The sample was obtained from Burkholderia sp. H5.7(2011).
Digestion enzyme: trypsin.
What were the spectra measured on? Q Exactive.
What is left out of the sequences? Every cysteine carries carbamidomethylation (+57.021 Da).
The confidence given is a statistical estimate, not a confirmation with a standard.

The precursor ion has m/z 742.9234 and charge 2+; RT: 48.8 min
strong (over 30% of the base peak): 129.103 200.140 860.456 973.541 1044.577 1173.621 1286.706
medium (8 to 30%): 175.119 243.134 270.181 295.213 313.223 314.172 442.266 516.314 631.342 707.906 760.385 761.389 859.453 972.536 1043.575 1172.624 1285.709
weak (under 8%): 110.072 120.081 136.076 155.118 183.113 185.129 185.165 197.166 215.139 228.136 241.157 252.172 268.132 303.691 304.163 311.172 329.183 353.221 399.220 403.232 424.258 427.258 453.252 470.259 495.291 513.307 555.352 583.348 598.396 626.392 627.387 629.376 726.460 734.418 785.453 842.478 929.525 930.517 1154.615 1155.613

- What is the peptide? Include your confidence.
  AKLEALVEDLVER (confidence 0.99)

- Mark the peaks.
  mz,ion
175.12,y1+
183.11,b2-NH3+
200.14,b2+
295.21,b3-H2O+
304.16,y2+
313.22,b3+
314.17,LEA internal
403.23,y3+
424.26,b4-H2O+
427.26,LEAL internal
442.27,b4+
495.29,b5-H2O+
513.31,b5+
516.31,y4+
598.40,a6+
626.39,b6+
631.34,y5+
760.39,y6+
859.45,y7+
972.54,y8+
1043.58,y9+
1154.62,y10-H2O+
1172.62,y10+
1285.71,y11+

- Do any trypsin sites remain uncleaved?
  1; cleavage was missed after K2.

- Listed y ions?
  y1, y2, y3, y4, y5, y6, y7, y8, y9, y10 and y11.

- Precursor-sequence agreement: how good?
  +5.1 ppm, based on a calculated m/z of 742.9196.